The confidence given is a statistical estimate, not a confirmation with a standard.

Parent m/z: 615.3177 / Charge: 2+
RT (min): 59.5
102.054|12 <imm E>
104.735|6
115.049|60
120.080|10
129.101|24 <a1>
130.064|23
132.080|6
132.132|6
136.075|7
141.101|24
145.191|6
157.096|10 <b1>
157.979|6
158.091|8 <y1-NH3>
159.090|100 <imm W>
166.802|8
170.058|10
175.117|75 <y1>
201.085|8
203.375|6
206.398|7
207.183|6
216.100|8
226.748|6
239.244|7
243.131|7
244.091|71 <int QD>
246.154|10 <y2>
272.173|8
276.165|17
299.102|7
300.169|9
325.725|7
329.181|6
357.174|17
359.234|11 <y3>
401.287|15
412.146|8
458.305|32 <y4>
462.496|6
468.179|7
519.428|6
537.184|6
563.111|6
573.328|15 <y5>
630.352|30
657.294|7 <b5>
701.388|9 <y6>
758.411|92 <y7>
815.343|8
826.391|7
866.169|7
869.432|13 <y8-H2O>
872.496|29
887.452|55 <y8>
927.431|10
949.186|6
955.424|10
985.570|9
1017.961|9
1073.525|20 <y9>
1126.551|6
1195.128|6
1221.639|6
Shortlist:
1) [Carbamyl]-LWEGQDVLAR: 0.99
Formula: C54H84N16O17 | Matched intensity: 53% | Cleavages seen: 9 of 9 | Protein match: PHD finger protein 1 (PHF1, O43189) | Protein positions: 31-40 | Order not shown by the fragments: none

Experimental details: The sample was sourced from Homo sapiens. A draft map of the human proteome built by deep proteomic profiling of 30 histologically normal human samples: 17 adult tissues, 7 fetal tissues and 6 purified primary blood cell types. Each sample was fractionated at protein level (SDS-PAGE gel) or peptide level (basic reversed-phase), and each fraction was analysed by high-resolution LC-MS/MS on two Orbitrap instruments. The peptides result from digestion with trypsin. Fragmentation: HCD.